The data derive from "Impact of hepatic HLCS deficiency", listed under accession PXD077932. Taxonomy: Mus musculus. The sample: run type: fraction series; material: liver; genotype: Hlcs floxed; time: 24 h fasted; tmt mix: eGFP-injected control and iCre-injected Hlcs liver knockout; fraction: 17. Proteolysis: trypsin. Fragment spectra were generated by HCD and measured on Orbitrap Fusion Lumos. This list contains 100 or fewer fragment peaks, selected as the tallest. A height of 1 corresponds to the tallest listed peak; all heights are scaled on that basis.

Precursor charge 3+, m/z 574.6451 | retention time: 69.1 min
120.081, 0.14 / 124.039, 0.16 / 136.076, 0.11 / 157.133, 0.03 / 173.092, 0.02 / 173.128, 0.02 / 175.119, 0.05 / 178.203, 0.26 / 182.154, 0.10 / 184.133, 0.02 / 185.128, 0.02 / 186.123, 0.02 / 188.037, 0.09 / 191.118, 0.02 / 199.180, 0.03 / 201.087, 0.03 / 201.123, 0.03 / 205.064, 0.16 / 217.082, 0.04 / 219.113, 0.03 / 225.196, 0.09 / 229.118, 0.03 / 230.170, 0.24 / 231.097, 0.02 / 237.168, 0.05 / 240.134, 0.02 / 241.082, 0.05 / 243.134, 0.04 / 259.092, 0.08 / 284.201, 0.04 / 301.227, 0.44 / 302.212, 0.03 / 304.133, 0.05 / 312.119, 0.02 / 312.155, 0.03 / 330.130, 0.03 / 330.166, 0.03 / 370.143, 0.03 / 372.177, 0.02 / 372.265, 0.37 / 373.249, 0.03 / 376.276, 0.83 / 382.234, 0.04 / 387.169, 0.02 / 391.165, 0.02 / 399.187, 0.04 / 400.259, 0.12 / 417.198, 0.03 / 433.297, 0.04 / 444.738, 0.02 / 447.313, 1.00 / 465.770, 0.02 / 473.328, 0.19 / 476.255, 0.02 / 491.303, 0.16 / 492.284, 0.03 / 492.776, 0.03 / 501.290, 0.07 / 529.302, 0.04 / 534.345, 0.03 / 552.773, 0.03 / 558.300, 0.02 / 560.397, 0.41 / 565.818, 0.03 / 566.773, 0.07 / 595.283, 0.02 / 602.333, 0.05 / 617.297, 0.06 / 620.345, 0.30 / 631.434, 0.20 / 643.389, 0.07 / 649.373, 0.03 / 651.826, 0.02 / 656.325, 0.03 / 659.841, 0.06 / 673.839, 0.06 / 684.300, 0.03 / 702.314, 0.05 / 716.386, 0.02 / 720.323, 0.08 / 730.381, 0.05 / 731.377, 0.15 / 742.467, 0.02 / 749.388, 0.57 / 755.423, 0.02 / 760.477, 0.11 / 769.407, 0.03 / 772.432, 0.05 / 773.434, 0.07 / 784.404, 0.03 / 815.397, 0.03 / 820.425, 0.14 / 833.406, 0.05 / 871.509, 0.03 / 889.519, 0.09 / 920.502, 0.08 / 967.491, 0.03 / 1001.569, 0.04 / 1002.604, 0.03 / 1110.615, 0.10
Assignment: GM(+15.99)VSLSEIEEALAK(+229.16)
How sure: 0.99
Elemental formula: C71[13C]4H129N16[15N]O26S; Theoretical neutral mass: 1720.9120 Da; Intensity explained: 39%; Cleavages seen: 10 of 13; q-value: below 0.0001; Neutral mass: 1720.913 Da
Fragment matches: 205.064 (b2); 230.170 (intact tag); 240.134 (b3-CH4SO); 304.133 (b3); 312.119 (EEA-H2O internal); 312.155 (LSE-H2O internal); 330.130 (EEA internal); 330.166 (LSE internal); 372.177 (EIE internal); 376.276 (y1); 391.165 (b4); 417.198 (SLSE internal); 447.313 (y2); 560.397 (y3); 631.434 (y4); 656.325 (b7-CH4SO); 702.314 (b7-H2O); 720.323 (b7); 742.467 (y5-H2O); 760.477 (y5); 769.407 (b8-CH4SO); 815.397 (b8-H2O); 833.406 (b8); 871.509 (y6-H2O); 889.519 (y6); 1002.604 (y7)